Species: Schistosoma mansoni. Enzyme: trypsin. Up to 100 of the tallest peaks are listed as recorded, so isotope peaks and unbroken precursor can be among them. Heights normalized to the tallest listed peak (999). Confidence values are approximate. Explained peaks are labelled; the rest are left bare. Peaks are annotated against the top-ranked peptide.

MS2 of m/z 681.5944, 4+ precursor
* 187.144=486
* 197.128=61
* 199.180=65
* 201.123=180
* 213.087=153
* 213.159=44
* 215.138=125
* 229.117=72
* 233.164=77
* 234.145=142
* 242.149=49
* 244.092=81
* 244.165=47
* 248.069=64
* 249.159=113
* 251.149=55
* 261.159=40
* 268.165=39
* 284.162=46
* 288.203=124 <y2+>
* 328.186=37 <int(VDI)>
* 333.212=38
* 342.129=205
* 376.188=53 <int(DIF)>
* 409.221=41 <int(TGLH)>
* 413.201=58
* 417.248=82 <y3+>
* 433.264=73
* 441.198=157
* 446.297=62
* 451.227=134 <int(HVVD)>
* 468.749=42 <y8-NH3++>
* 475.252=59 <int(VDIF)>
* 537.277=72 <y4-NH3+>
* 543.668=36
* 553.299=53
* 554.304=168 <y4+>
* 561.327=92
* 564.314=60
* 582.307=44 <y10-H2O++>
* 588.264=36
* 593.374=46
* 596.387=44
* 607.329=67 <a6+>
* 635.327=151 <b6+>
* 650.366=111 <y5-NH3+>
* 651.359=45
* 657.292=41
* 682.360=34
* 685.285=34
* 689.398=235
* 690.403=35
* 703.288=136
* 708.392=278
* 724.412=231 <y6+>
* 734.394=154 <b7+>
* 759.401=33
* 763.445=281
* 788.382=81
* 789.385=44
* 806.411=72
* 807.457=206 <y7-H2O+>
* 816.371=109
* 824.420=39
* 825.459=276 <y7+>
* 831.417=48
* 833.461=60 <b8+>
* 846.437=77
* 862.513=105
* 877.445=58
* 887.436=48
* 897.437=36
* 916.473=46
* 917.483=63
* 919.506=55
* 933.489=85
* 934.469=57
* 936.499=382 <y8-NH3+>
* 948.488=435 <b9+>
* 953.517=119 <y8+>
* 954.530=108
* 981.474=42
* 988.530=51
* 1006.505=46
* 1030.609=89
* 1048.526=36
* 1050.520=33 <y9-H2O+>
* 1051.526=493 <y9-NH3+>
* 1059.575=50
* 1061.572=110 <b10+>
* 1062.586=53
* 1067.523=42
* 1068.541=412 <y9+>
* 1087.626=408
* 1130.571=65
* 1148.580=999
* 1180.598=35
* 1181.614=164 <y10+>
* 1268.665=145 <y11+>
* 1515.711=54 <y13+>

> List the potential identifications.
- AAQNLHVVDIFSC[Carbamidomethyl]SLDQTGLHELR	confident, 99%
Likely interfering peptide: TIPDEVFDLVSK (2+, m/z 681.86): b2+ 215.14, y2+ 234.15, y3+ 333.21, y4+ 446.30, y5+ 561.33, y6+ 708.39, y10+ 1148.58